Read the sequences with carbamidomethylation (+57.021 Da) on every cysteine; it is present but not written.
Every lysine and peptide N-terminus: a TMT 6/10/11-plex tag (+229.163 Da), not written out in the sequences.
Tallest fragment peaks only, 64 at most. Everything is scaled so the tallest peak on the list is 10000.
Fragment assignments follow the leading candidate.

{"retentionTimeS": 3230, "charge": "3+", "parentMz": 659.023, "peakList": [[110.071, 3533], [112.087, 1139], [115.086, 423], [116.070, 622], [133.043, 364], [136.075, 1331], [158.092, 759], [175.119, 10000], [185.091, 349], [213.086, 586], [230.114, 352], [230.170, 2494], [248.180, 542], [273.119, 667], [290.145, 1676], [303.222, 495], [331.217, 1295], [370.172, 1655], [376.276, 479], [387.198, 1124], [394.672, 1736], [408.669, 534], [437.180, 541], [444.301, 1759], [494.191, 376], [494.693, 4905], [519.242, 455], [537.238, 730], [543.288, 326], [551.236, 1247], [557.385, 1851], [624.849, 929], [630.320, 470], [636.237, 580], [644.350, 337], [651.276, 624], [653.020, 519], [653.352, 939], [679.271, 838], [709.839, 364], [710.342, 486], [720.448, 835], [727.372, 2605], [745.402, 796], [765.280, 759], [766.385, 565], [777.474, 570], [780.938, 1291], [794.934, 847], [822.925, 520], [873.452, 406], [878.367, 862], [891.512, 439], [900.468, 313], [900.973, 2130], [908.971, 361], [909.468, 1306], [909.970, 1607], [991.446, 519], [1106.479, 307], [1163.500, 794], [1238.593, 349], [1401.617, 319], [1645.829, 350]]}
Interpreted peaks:
175.119,y1 +R
290.145,y2 +D
387.198,y3 +P
543.288,y5 +GV
630.320,y6 +S
727.372,y7 +P
709.839,y13++
766.385,y14++ +I
822.925,y15++ +L
331.217,b1 +T
444.301,b2 +L
557.385,b3 +I
720.448,b4 +Y
777.474,b5 +G
891.512,b6 +N
624.849,b9++ +SNR
745.402,b12++ +PSG
794.934,b13++ +V
900.973,b15++ +PD
158.092,y1-NH3
273.119,y2-NH3
370.172,y3-NH3
710.342,y7-NH3
1238.593,y12-NH3
303.222,a1
653.020,parent-H2O+++
653.352,parent-NH3+++
185.091,int PS
213.086,int PD
112.087,imm. R-NH3
136.075,imm. Y
230.170,cleaved tag
Likeliest peptide: TLIYGNSNRPSGVPDR (almost certain)
Modifications: only the fixed ones
Molecular formula: C82[13C]4H140N25[15N]O27
Calculated monoisotopic mass: 1974.0486 Da
Precursor neutral mass: 1974.047 Da
Order not fixed by the main ion series: S7-R9

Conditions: The sample derives from Canis lupus. The sample: material: serum. Digestion enzyme: trypsin. Instrument for these spectra: Q Exactive.